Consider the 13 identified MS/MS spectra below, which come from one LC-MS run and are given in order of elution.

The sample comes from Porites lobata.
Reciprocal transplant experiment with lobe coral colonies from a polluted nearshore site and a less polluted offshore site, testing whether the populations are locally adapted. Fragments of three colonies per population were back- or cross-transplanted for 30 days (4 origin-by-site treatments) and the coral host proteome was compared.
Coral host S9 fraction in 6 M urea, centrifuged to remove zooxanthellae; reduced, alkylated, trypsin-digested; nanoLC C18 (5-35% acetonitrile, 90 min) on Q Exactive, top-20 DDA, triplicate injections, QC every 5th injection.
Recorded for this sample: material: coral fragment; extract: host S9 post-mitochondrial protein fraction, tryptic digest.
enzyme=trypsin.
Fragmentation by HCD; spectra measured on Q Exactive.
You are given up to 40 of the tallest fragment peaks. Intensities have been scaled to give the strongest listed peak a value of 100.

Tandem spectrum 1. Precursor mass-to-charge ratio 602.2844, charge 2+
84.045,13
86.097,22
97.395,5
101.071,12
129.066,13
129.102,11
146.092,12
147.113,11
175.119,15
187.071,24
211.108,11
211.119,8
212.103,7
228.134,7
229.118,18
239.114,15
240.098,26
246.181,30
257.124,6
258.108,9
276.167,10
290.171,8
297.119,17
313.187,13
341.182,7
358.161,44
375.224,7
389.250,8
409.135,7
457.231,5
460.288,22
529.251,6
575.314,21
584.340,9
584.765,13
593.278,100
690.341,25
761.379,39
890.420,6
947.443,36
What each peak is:
ion	m/z
immonium E-H2O	84.045
immonium L/I	86.097
a1	101.071
y1	175.119
internal GE	187.071
b2-H2O	239.114
b2-NH3	240.098
b2	257.124
internal GEA	258.108
y2	276.167
b3-NH3	297.119
y3	389.250
y4	460.288
y10-H2O(2+)	529.251
y5	575.314
precursor-H2O(2+)	593.278
y6	690.341
y7	761.379
y8	890.420
y9	947.443
Peptide call: QQGEADDALTR
Certainty: 99%
Other contenders: nothing close
Formula: C47H78N16O21
Precursor error: +1.2 ppm
Explained intensity: 64%
Cleavages seen: 9 of 10
Neutral mass: 1202.554 Da

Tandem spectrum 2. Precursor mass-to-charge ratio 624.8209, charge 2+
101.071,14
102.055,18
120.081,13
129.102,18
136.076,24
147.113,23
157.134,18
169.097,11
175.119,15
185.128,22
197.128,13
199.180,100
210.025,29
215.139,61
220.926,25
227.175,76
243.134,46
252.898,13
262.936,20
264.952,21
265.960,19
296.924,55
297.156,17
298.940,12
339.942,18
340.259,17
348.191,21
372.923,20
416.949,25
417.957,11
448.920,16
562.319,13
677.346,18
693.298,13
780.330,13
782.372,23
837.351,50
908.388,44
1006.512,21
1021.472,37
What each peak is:
ion	m/z
immonium E	102.055
y1-H2O	129.102
y1	147.113
a2	215.139
b2	243.134
y5	562.319
y6	677.346
y9	1006.512
Peptide call: IEESIDTSNIK
Certainty: 90%
Other contenders: nothing close
Formula: C52H89N13O22
Precursor error: +2.2 ppm
Explained intensity: 21%
Cleavages seen: 4 of 10
Neutral mass: 1247.627 Da
Likely also present: LILAGSGC(cam)EATR (2+, m/z 624.32): y1 175.119, b2 227.175, b3 340.259, y6 693.298, y7 780.330, y8 837.351, y9 908.388, y10 1021.472

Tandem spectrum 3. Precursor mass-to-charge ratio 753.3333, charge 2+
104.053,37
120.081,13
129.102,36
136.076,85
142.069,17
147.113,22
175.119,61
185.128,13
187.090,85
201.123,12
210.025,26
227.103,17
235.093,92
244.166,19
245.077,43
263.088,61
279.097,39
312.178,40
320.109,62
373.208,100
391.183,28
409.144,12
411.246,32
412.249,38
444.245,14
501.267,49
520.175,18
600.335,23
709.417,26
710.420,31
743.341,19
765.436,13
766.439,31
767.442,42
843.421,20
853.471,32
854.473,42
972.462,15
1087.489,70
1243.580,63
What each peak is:
ion	m/z
immonium M	104.053
y1-H2O	129.102
y1	147.113
internal PE	227.103
a2	235.093
b2-H2O	245.077
b2	263.088
b3	320.109
y3	373.208
y4	444.245
y5	501.267
y6	600.335
y8	843.421
y9	972.462
y10	1087.489
y12	1243.580
Peptide call: MMGVDENEVGAPEK
Certainty: 99%
Other contenders: nothing close
Formula: C61H100N16O24S2
Precursor error: -1.2 ppm
Explained intensity: 48%
Cleavages seen: 10 of 13
Neutral mass: 1504.652 Da

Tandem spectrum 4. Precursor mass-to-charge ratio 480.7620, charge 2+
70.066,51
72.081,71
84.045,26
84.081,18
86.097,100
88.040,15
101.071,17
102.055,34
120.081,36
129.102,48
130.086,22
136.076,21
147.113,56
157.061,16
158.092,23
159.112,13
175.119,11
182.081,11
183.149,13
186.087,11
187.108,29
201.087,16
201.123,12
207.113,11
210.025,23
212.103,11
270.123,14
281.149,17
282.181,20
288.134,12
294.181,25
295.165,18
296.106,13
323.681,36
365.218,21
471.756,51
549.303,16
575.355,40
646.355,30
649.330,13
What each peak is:
ion	m/z
immonium P	70.066
immonium E-H2O	84.045
immonium K-NH3	84.081
immonium L/I	86.097
a1	101.071
immonium E	102.055
immonium F	120.081
y1-H2O	129.102
y1-NH3	130.086
y1	147.113
a2	158.092
b2	186.087
internal AE	201.087
internal PLA	282.181
y2	294.181
y3	365.218
precursor-H2O(2+)	471.756
y5	575.355
b7-H2O	649.330
Peptide call: QGAEPLAFK
Certainty: 99%
Other contenders: nothing close
Formula: C44H69N11O13
Precursor error: +1.9 ppm
Explained intensity: 60%
Cleavages seen: 5 of 8
Neutral mass: 959.509 Da

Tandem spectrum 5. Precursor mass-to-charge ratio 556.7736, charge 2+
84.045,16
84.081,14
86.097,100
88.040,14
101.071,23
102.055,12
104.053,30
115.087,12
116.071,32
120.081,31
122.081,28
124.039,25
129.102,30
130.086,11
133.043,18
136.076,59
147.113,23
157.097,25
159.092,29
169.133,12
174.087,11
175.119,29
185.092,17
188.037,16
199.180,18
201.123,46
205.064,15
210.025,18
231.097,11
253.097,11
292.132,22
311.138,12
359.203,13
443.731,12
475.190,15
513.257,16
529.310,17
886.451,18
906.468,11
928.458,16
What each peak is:
ion	m/z
immonium L/I	86.097
immonium M	104.053
immonium Y	136.076
a2	157.097
y1	175.119
b2	185.092
b4-H2O	311.138
y9(2+)	513.257
y8	928.458
Peptide call: SPGSYTLTMR
Certainty: 90%
Other contenders: nothing close
Formula: C47H77N13O16S
Precursor error: -0.5 ppm
Explained intensity: 34%
Cleavages seen: 3 of 9
Neutral mass: 1111.533 Da

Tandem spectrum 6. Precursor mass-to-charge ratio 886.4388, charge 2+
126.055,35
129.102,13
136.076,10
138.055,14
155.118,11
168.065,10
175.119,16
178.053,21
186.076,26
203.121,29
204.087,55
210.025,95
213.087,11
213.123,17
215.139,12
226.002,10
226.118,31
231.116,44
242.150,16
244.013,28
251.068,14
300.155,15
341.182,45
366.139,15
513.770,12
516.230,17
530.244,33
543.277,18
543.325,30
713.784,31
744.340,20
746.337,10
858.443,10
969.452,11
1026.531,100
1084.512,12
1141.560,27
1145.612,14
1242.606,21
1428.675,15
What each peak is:
ion	m/z
y1	175.119
a2	203.121
b2	231.116
internal LGE	300.155
y10(2+)	513.770
y5	543.325
b7	746.337
y8	858.443
y10	1026.531
y11	1141.560
y12	1242.606
y14	1428.675
Peptide call: VMLGETDPANSNPGTIR
Certainty: 99%
Other contenders: nothing close
Formula: C73H122N22O27S
Precursor error: +3.4 ppm
Explained intensity: 34%
Cleavages seen: 8 of 16
Neutral mass: 1770.863 Da

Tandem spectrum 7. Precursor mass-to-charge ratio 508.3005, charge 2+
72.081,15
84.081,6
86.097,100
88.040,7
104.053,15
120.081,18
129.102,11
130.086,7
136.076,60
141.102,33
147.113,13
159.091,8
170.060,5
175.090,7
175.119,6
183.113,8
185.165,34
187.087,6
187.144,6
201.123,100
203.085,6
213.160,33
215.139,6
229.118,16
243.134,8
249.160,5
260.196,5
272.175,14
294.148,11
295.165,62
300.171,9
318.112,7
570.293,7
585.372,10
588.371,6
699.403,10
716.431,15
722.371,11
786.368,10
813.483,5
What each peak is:
ion	m/z
immonium K-NH3	84.081
immonium L/I	86.097
y1-H2O	129.102
y1-NH3	130.086
y1	147.113
immonium W	159.091
y2	260.196
a2	272.175
b2	300.171
y5	588.371
y6-NH3	699.403
y6	716.431
Peptide call: LWQNTLLK
Certainty: 98%
Other contenders: nothing close
Formula: C48H78N12O12
Precursor error: +0.2 ppm
Explained intensity: 28%
Cleavages seen: 4 of 7
Neutral mass: 1014.586 Da

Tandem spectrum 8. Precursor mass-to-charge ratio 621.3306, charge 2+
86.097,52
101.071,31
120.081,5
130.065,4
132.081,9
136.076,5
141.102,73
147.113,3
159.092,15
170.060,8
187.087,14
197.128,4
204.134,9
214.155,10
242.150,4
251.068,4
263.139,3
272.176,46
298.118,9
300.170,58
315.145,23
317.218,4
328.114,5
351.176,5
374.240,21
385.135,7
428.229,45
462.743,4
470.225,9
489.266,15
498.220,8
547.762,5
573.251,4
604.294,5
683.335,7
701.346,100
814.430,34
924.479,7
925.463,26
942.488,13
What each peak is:
ion	m/z
immonium L/I	86.097
immonium Q	101.071
y1	147.113
immonium W	159.092
y2	204.134
internal QI-CO	214.155
internal QI	242.150
a2	272.176
b2	300.170
internal WQ	315.145
y3	317.218
internal PDD	328.114
y7(2+)	351.176
y4	374.240
internal PDDG	385.135
b3	428.229
y9-H2O(2+)	462.743
y5	489.266
internal PDDGL	498.220
y6	604.294
y7-H2O	683.335
y7	701.346
y8	814.430
y9-H2O	924.479
y9-NH3	925.463
y9	942.488
Peptide call: IWQIPDDGLGK
Certainty: 99%
Other contenders: nothing close
Formula: C57H88N14O17
Precursor error: +1.2 ppm
Explained intensity: 78%
Cleavages seen: 9 of 10
Neutral mass: 1240.647 Da

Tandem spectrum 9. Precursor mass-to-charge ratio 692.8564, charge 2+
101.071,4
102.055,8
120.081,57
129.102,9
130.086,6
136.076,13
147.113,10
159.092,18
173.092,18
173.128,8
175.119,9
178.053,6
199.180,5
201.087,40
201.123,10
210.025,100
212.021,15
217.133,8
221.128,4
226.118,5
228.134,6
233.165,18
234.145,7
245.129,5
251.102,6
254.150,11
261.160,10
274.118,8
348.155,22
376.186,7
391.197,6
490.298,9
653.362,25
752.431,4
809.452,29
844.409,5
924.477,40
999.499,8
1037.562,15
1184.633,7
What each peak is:
ion	m/z
immonium E	102.055
immonium F	120.081
immonium Y	136.076
a2	173.092
y1	175.119
b2	201.087
internal FL-CO	233.165
internal FL	261.160
b3	348.155
internal FLD	376.186
y4	490.298
y5	653.362
y6	752.431
y7	809.452
y8	924.477
y9	1037.562
y10	1184.633
Peptide call: AEFLDGVYTITR
Certainty: 99%
Other contenders: nothing close
Formula: C63H97N15O20
Precursor error: -3.7 ppm
Explained intensity: 55%
Cleavages seen: 8 of 11
Neutral mass: 1383.698 Da

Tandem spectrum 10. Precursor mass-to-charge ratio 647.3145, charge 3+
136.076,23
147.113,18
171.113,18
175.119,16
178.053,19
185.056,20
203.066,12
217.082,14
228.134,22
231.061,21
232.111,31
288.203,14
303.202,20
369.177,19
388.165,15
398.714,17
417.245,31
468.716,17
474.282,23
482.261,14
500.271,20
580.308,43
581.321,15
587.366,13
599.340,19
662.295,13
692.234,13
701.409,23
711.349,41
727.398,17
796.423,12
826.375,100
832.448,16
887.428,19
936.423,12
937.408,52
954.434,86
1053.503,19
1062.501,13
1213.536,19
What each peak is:
ion	m/z
immonium Y	136.076
y1	147.113
b2	171.113
internal SE	217.082
internal VQ	228.134
y3	303.202
internal VQC(cam)	388.165
y4	417.245
y8-H2O(2+)	468.716
b5-H2O	482.261
b5	500.271
y5	580.308
b6	599.340
y11-H2O(2+)	662.295
y6	711.349
b7	727.398
y7	826.375
b8	887.428
y8-H2O	936.423
y8-NH3	937.408
y8	954.434
y9	1053.503
y10	1213.536
Peptide call: LGLSEVQC(cam)VQDMYNGVK
Certainty: 99%
Other contenders: nothing close
Formula: C82H134N22O28S2
Precursor error: +1.9 ppm
Explained intensity: 69%
Cleavages seen: 12 of 16
Neutral mass: 1938.922 Da
Likely also present: DDDDMNLWIR (2+, m/z 646.78): y1 175.119, b2 231.061, y2 288.203, y3 474.282, y4 587.366, y5 701.409, y6 832.448, y8 1062.501

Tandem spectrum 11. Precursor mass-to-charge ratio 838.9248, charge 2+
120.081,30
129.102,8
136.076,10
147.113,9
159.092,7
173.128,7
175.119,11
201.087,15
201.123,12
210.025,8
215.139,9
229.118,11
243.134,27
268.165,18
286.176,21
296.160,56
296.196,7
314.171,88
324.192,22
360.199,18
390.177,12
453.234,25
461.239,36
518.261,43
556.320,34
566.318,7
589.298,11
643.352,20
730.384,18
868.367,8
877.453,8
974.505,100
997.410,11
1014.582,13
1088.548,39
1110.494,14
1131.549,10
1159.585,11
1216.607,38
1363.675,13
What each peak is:
ion	m/z
immonium F	120.081
internal SL-CO	173.128
y1	175.119
b2	201.087
internal SL	201.123
a3	286.176
b3-H2O	296.160
b3	314.171
y3	360.199
internal FGAN	390.177
b4	461.239
b5	518.261
y5	556.320
b6	589.298
y6	643.352
y7	730.384
y8	877.453
y9	974.505
y10	1088.548
y11	1159.585
y12	1216.607
y13	1363.675
Peptide call: (ac)-ASLFGANPFSSPVGQR
Certainty: 99%
Other contenders: nothing close
Formula: C75H113N21O23
Precursor error: +1.9 ppm
Explained intensity: 74%
Cleavages seen: 12 of 15
Neutral mass: 1675.835 Da

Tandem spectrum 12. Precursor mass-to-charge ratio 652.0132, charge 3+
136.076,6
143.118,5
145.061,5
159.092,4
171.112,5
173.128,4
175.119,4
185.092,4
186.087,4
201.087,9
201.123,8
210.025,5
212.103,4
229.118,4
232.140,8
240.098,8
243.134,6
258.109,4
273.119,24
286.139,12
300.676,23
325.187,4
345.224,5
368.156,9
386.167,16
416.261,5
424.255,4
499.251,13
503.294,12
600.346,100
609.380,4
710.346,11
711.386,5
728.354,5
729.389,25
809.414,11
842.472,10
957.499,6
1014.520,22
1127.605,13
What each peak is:
ion	m/z
internal LG-CO	143.118
internal SG	145.061
internal LG	171.112
internal TV-CO	173.128
y1	175.119
internal PS	185.092
internal GQ	186.087
b2	201.087
internal TV	201.123
internal DI	229.118
y2	232.140
b3-H2O	240.098
internal IE	243.134
b3	258.109
internal SGQ	273.119
internal LGD	286.139
y6(2+)	300.676
y3	345.224
b4-H2O	368.156
b4	386.167
y4	416.261
b5	499.251
y5	503.294
y6	600.346
b7-H2O	710.346
b7	728.354
y7	729.389
b8-H2O	809.414
y8	842.472
y9	957.499
y10	1014.520
y11	1127.605
Peptide call: (ac)-ASGQIQTVLGDIEPSALGR
Certainty: 99%
Other contenders: nothing close
Formula: C83H140N24O30
Precursor error: +0.5 ppm
Explained intensity: 92%
Cleavages seen: 16 of 18
Neutral mass: 1953.018 Da

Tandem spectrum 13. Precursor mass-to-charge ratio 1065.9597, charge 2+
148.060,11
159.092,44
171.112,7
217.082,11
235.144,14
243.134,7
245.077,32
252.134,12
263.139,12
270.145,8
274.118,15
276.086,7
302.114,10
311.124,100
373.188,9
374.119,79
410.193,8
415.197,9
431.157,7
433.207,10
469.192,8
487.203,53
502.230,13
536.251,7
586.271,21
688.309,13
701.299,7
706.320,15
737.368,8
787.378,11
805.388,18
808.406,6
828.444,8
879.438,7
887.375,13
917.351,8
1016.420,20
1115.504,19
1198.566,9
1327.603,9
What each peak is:
ion	m/z
y1	148.060
immonium W	159.092
a2	217.082
internal VY-CO	235.144
internal EL	243.134
b2	245.077
internal PAT-H2O	252.134
internal VY	263.139
internal PAT	270.145
internal SW	274.118
internal DW	302.114
y2	311.124
internal SWV	373.188
b3	374.119
y3	410.193
internal DWE	431.157
internal PATY	433.207
b4-H2O	469.192
b4	487.203
internal YSWV	536.251
b5	586.271
b6	701.299
internal PATYSW	706.320
b7	887.375
b8	1016.420
y9	1115.504
Peptide call: DEELVDWEPATYSWVYE
Certainty: 99%
Other contenders: nothing close
Formula: C99H131N19O34
Precursor error: -2.7 ppm
Explained intensity: 81%
Cleavages seen: 10 of 16
Neutral mass: 2129.905 Da